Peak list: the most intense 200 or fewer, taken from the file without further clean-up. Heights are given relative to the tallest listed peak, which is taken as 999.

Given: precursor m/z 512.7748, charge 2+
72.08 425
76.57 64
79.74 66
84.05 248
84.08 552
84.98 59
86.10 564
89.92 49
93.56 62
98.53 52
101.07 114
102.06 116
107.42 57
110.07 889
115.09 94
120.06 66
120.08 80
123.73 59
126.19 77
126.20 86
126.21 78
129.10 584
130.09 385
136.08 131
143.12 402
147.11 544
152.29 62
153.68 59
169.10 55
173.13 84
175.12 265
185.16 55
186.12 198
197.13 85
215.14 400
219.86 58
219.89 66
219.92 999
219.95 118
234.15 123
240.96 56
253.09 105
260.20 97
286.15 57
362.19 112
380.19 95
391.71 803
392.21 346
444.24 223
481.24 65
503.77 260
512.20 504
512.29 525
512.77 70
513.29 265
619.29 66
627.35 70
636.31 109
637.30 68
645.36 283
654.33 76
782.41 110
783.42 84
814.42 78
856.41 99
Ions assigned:
ion	m/z
immonium E-H2O	84.05
immonium K-NH3	84.08
immonium L/I	86.10
immonium Q	101.07
a1	102.06
immonium H	110.07
y1-H2O	129.10
y1-NH3	130.09
y1	147.11
a2	215.14
y2	260.20
b3-H2O	362.19
b3	380.19
y6^2	391.71
y6^2 iso1	392.21
parent-H2O^2	503.77
b5-H2O	619.29
y5-H2O	627.35
b5	637.30
y5	645.36
y6	782.41
y6 iso1	783.42
Hits: {"ELHEQQLK": "good"}
PTMs: none; Formula: C44H73N13O15; Error: +0.1 ppm; Explained intensity: 52%; Bond coverage: 5 of 7; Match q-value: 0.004; Measured neutral mass: 1023.535 Da; Stretches of unproven order: E1-L2, E4-Q5

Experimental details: Species of origin: Drosophila melanogaster. Recorded for this sample: material: flight muscle. Proteins were subjected to digestion with trypsin. Instrument = Q Exactive HF; fragmentation = HCD.